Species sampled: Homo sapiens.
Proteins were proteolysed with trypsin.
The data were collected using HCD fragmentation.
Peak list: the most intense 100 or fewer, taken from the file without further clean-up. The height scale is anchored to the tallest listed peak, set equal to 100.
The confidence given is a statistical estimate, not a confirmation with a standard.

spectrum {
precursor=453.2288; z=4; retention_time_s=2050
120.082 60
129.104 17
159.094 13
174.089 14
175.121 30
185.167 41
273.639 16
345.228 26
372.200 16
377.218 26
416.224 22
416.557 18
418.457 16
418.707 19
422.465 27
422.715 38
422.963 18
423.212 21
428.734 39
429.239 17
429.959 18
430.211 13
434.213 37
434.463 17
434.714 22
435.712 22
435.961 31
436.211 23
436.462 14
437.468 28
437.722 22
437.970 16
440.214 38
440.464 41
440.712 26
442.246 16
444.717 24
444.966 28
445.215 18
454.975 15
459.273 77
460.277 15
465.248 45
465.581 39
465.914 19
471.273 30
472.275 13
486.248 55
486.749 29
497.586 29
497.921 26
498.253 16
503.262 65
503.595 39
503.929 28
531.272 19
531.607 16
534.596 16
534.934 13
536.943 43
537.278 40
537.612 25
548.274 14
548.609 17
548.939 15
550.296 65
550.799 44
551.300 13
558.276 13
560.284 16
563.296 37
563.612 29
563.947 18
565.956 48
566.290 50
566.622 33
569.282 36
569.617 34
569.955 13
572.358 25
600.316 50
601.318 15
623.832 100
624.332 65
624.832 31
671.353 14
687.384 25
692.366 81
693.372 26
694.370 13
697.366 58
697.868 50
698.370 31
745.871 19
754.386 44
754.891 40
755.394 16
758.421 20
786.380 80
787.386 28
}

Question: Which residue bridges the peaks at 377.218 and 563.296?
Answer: It works out to 186.078, which fits tryptophan (W) (residue mass 186.079).

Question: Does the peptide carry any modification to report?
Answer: No, none to report.

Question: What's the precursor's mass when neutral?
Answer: 1808.886 Da, which is the difference m/z − 1.00728 multiplied by 4.

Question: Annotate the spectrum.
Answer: 623.832 -> y9++, 550.296 -> y8++, 624.332 -> y9++ M+1, 503.262 -> y11+++, 120.082 -> F immonium, 697.366 -> y10++, 486.248 -> y7++, 697.868 -> y10++ M+1, 566.290 -> y13+++ M+1, 565.956 -> y13+++, 465.248 -> y10+++, 550.799 -> y8++ M+1, 754.386 -> y11++, 536.943 -> y12+++, 754.891 -> y11++ M+1, 537.278 -> y12+++ M+1, 428.734 -> y6++, 503.595 -> y11+++ M+1, 465.581 -> y10+++ M+1, 563.296 -> y4, 566.622 -> y13+++ M+2, 624.832 -> y9++ M+2, 698.370 -> y10++ M+2, 175.121 -> y1, 486.749 -> y7++ M+1, 503.929 -> y11+++ M+2, 377.218 -> y3, 537.612 -> y12+++ M+2, 416.224 -> y9+++, 745.871 -> y11-NH3++, 465.914 -> y10+++ M+2, 416.557 -> y9+++ M+1, 429.239 -> y6++ M+1, 273.639 -> y4-NH3++, 755.394 -> y11++ M+2, 174.089 -> a2, 159.094 -> W immonium, 551.300 -> y8++ M+2

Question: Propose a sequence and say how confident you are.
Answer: NSTNFFKDRHWTTR (prob. 99%)